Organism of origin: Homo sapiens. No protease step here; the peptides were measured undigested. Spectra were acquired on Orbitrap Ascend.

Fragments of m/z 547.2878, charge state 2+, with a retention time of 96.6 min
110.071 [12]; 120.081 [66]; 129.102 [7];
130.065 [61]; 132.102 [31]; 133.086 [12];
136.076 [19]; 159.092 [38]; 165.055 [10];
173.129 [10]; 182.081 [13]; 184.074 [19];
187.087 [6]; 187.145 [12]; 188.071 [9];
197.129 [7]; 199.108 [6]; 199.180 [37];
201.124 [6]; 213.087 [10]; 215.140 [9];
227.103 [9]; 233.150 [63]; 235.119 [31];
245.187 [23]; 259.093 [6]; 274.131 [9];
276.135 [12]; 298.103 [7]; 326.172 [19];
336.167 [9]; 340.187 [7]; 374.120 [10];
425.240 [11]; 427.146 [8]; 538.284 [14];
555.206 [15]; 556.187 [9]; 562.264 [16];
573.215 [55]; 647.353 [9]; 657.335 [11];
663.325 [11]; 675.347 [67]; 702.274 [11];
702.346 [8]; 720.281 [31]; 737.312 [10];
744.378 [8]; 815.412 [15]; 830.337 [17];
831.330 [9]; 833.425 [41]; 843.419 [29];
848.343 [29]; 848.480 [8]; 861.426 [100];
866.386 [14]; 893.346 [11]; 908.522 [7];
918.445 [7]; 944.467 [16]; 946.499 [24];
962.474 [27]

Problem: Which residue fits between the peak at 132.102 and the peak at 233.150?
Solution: Gap 101.048: threonine (T), residue mass 101.048.

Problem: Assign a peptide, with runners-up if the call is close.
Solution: HPTPELWTL
Probability correct: 99%

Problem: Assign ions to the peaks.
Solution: 861.43 [b7+], 675.35 [b6+], 233.15 [y2+], 159.09 [immonium W], 132.10 [y1+], 235.12 [b2+], 843.42 [b7-H2O+], 962.47 [b8+], 562.26 [b5+], 944.47 [b8-H2O+], 538.28 [p-H2O++], 110.07 [immonium H], 657.34 [b6-H2O+], 336.17 [b3+], 215.14 [y2-H2O+], 647.35 [a6+], 340.19 [PEL internal]

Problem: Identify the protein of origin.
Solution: tRNA (adenine(58)-N(1))-methyltransferase catalytic subunit TRMT61A (TRMT61A, Q96FX7), residues 70 to 78.